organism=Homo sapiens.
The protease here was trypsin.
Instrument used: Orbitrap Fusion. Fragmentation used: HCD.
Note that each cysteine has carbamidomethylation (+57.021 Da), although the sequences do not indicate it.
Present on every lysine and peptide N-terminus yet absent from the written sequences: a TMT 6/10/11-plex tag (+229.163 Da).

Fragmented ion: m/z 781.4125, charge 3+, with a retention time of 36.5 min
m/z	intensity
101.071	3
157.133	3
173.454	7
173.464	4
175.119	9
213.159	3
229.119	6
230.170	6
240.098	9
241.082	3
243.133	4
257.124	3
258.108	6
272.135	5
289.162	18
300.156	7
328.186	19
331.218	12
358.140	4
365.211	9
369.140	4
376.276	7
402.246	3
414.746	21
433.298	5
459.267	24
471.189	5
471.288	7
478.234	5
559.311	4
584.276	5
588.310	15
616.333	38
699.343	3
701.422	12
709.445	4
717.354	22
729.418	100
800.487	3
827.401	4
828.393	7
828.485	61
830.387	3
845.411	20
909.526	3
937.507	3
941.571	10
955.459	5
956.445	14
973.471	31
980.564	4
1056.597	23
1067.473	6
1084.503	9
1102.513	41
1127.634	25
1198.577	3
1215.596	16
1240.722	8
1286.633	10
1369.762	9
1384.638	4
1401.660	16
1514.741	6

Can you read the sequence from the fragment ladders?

Charge 3+ and m/z 781.4125 put the neutral mass of the precursor at 2341.216 Da.

Take water plus a proton (19.018) as the start and read the y series from the C-terminus:
y1 175.119: +156.101 = R
y2 289.162: +114.043 = N
y3 402.246: +113.084 = L/I
y4 459.267: +57.021 = G
y5 588.310: +129.043 = E
y6 717.354: +129.044 = E
y7 845.411: +128.057 = Q
y8 973.471: +128.060 = Q
y9 1102.513: +129.042 = E
y10 1215.596: +113.083 = L/I
y11 1286.633: +71.037 = A
y12 1401.660: +115.027 = D
y13 1514.741: +113.081 = L/I
Remainder from the last y ion to MH+: 827.48 = a gap of unknown composition

b fragments, read from the N-terminus, starting with one proton (1.007):
b1 331.218: +330.211 = T with the terminal +229.16
b3 559.311: +228.093 = maybe D + L/I, or E + V, or M + P, or N + N; order not shown
b4 616.333: +57.022 = G
b5 729.418: +113.085 = L/I
b6 828.485: +99.067 = V
b7 941.571: +113.086 = L/I
b8 1056.597: +115.026 = D
b9 1127.634: +71.037 = A
b10 1240.722: +113.088 = L/I
b11 1369.762: +129.040 = E

From these steps alone: T{228.093}GLVLDALEQQEEGLNR. Any L could be I.

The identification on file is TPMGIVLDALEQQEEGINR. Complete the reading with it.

228.093 Da is PM, whose residues add up to 228.093.
Peptide mass: 2341.215 Da (calculated).

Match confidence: 0.99
Peak assignments: b5 = 729.42; b6 = 828.49; y9 = 1102.51; b4 = 616.33; y8 = 973.47; b9 = 1127.63; y4 = 459.27; b8 = 1056.60; y6 = 717.35; y7 = 845.41; internal VLD = 328.19; y2 = 289.16; y10 = 1215.60; y12 = 1401.66; y5 = 588.31; y8-NH3 = 956.45; a5 = 701.42; b1 = 331.22; b7 = 941.57; y11 = 1286.63; internal EQ-H2O = 240.10; y9-H2O = 1084.50; y1 = 175.12; b11 = 1369.76; b10 = 1240.72; y7-NH3 = 828.39; internal LDA = 300.16; y13 = 1514.74; internal LD = 229.12; cleaved tag = 230.17; internal EQ = 258.11; y8-H2O = 955.46; y2-NH3 = 272.14; y8-H2O++ = 478.23; y12-NH3 = 1384.64; internal LE = 243.13; y7-H2O = 827.40; b3 = 559.31; y3 = 402.25; y6-H2O = 699.34; y10-NH3 = 1198.58; a6 = 800.49; internal QQ = 257.12; internal IV = 213.16; imm(Q) = 101.07